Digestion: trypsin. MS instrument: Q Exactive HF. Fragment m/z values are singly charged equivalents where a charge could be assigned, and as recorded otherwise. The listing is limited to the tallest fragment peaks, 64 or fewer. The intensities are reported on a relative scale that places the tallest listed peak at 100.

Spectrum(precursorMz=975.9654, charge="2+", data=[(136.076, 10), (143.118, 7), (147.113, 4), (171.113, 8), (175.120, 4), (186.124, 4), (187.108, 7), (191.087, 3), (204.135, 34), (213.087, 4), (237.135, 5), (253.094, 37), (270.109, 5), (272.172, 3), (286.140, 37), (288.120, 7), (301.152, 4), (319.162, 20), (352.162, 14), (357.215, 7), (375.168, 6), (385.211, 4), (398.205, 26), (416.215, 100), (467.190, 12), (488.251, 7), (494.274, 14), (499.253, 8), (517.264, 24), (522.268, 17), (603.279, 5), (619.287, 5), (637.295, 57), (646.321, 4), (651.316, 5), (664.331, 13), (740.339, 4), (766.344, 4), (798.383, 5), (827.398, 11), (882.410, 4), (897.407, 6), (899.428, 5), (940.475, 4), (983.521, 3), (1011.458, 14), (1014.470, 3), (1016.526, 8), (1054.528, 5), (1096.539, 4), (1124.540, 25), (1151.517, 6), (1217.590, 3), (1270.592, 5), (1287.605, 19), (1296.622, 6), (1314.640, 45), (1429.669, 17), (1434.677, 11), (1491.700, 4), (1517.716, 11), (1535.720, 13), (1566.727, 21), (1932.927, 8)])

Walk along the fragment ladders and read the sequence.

A precursor at m/z 975.9654 with charge 2+ means a neutral mass of 1949.916 Da.

y ladder from the C-terminus, baseline water + proton = 19.018:
y1 147.113: +128.095 = K
y2 204.135: +57.022 = G
y3 319.162: +115.027 = perhaps D
y4 416.215: +97.053 = P
y5 517.264: +101.049 = T
y6 664.331: +147.067 = F
y7 827.398: +163.067 = Y
y8 940.475: +113.077 = L/I
y9 1054.528: +114.053 = N
y10 1217.590: +163.062 = Y
y11 1314.640: +97.050 = P
y12 1429.669: +115.029 = D
y13 1566.727: +137.058 = H
Last y ion to MH+: 384.20 = a stretch that the mass alone does not identify

In the b series, reading runs from the N-terminus and begins at a proton (1.007):
b2 171.113: +170.106 = perhaps A + V, or G + L/I (order unknown)
b3 286.140: +115.027 = D
b4 385.211: +99.071 = V
b5 522.268: +137.057 = H
b6 637.295: +115.027 = D
b8 897.407: +260.112 = perhaps L/I + M(+15.99), or P + Y (order unknown)
b9 1011.458: +114.051 = N
b10 1124.540: +113.082 = L/I
b11 1287.605: +163.065 = Y
b12 1434.677: +147.072 = F
b13 1535.720: +101.043 = T

Combined: {170.106}DVHDPYNLYFTP{115.027}GK. These steps give only the mass of each gap. Read L as L or I.

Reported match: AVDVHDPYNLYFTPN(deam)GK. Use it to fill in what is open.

AV accounts for the 170.106 gap (calc. 170.106).
N(deam) accounts for the 115.027 gap (calc. 115.027).
Whole peptide: calculated 1949.916 Da, measured 1949.916.

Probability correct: 99%
Peak identities:
y4: 416.215
b6: 637.295
y11: 1314.640
b3: 286.140
int HD: 253.094
y2: 204.135
y4-H2O: 398.205
b10: 1124.540
y5: 517.264
y13: 1566.727
y3: 319.162
b11: 1287.605
b5: 522.268
y12: 1429.669
b9: 1011.458
int DVH: 352.162
a5: 494.274
y6: 664.331
b13: 1535.720
int DVHD: 467.190
y7: 827.398
b13-H2O: 1517.716
b12: 1434.677
imm Y: 136.076
b2: 171.113
y5-H2O: 499.253
a2: 143.118
int PYNL: 488.251
a4: 357.215
y2-NH3: 187.108
y11-H2O: 1296.622
b8: 897.407
int PYN: 375.168
int VH: 237.135
int PYNLYF: 798.383
y9: 1054.528
b6-H2O: 619.287
int PN(deam)G: 270.109
int PYNLY: 651.316
b4: 385.211
y1: 147.113
y6-H2O: 646.321
int DP: 213.087
y3-H2O: 301.152
a10: 1096.539
y15-NH3++: 882.410
y8: 940.475
y2-H2O: 186.124
y10: 1217.590